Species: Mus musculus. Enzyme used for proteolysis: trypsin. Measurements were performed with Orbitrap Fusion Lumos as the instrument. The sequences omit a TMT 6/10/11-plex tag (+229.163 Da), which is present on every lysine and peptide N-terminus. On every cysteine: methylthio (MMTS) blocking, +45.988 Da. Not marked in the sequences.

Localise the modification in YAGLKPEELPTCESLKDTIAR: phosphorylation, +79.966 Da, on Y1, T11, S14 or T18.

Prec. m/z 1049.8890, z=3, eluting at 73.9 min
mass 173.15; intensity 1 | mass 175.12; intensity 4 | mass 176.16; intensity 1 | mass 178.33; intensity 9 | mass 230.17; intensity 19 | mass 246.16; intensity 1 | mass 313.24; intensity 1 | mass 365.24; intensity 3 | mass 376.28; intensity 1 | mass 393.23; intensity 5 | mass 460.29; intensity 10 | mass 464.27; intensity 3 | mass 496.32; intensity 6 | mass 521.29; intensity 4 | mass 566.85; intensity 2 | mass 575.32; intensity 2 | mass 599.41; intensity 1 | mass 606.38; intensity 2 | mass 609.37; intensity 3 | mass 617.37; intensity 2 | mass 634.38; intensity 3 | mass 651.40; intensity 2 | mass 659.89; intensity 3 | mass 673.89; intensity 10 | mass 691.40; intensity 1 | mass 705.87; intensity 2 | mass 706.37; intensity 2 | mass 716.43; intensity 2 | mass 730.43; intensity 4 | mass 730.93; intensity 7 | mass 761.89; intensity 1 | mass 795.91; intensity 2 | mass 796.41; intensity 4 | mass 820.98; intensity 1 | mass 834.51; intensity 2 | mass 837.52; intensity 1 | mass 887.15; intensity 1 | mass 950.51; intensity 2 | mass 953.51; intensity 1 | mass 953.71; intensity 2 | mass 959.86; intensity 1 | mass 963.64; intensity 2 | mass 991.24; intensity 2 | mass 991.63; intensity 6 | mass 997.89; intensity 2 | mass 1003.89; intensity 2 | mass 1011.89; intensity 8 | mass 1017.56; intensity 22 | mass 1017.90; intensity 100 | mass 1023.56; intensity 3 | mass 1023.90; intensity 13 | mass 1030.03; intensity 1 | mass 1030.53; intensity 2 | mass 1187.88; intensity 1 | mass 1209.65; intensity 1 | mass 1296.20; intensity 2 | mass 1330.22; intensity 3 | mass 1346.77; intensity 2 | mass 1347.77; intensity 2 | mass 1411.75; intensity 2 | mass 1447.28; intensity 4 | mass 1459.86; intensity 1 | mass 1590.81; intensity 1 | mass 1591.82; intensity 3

The modification is placed on T11, which gives YAGLKPEELPT[Phospho]CESLKDTIAR. Looking at y8^2+ at 566.85 and y10^2+ at 705.87, the match is with T11, not with S14. On the basis of y4 at 460.29, y5 at 575.32 and y10^2+ at 705.87, the site that fits is T11, not T18. Agreement with b5^2+ at 496.32, b8^2+ at 673.89 and b5 at 991.63 is found for T11 but not for Y1.

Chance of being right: 0.90
Alternative assignments: YAGLKPEELPTCES[Phospho]LKDTIAR 0.10
Labelled peaks for the first candidate:
* 175.12 = y1
* 230.17 = tag ion
* 246.16 = y2
* 365.24 = a1
* 393.23 = b1
* 460.29 = y4
* 464.27 = b2
* 496.32 = b5^2+
* 521.29 = b3
* 566.85 = y8^2+
* 575.32 = y5
* 599.41 = internal-AGLK
* 606.38 = a4
* 609.37 = b7^2+
* 634.38 = b4
* 673.89 = b8^2+
* 705.87 = y10^2+
* 706.37 = y10^2+ iso1
* 730.43 = b9^2+
* 795.91 = y12-98^2+
* 796.41 = y12-98^2+ iso1
* 963.64 = a5
* 991.63 = b5
* 1030.03 = y16-98^2+
* 1030.53 = y16-98^2+ iso1
* 1346.77 = b8
* 1347.77 = b8 iso1
* 1459.86 = b9
* 1590.81 = y12-98